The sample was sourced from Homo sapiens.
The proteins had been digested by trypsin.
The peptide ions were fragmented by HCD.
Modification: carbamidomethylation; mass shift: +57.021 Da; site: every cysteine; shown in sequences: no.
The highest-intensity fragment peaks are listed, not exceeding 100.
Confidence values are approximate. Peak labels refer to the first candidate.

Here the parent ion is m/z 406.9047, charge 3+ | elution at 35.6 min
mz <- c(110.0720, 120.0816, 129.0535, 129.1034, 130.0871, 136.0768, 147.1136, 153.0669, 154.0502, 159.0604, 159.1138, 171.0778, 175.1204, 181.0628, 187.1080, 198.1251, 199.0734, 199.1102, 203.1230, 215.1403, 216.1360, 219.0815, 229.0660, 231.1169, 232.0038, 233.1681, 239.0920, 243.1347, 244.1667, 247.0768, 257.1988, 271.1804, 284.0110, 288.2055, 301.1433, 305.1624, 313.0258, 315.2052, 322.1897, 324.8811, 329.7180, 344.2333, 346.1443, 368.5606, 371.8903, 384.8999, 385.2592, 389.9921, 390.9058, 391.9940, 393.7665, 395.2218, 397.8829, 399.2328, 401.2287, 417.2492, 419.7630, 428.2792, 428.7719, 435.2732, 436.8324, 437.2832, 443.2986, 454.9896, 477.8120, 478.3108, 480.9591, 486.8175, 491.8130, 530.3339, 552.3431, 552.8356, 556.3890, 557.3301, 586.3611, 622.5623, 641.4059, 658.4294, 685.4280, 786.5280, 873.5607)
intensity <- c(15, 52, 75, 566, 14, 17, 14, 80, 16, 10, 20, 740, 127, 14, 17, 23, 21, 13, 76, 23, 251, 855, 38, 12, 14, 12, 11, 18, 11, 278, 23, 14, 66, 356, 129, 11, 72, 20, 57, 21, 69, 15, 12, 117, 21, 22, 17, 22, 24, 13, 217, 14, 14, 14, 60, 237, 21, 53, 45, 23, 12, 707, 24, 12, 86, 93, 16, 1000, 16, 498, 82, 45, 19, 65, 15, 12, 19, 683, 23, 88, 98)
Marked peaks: 486.8175 (y8 2+), 219.0815 (a2), 437.2832 (y7 2+), 658.4294 (y5), 530.3339 (y4), 288.2055 (y2), 247.0768 (b2), 216.1360 (int(SK)), 417.2492 (y3), 393.7665 (y6 2+), 175.1204 (y1), 368.5606 (y9 3+), 873.5607 (y7), 478.3108 (y8-H2O 2+ isotope), 786.5280 (y6), 477.8120 (y8-H2O 2+), 552.3431 (y9 2+), 203.1230 (int(MV-CO)), 329.7180 (y5 2+), 401.2287 (prec-NH3 3+), 428.2792 (y7-H2O 2+), 428.7719 (y7-NH3 2+), 229.0660 (b2-H2O), 443.2986 (int(VSKK)), 215.1403 (int(LE-CO)), 257.1988 (int(KK)), 198.1251 (int(SK-H2O)), 324.8811 (y8 3+), 159.1138 (int(VS-CO)), 315.2052 (int(VSK)), 641.4059 (y5-NH3), 243.1347 (int(LE)), 187.1080 (int(VS)), 344.2333 (int(SKK)), 271.1804 (y2-NH3), 346.1443 (b3), 231.1169 (int(MV))
Call: DMVSKKLELR
Est. probability: 99%
Other possibilities: none in contention
Mass error: +9.9 ppm
Intensity explained: 72%
Bond coverage: 9 of 9
Species: Homo sapiens
Precursor neutral mass: 1217.692 Da
Residues whose order the peaks leave open: none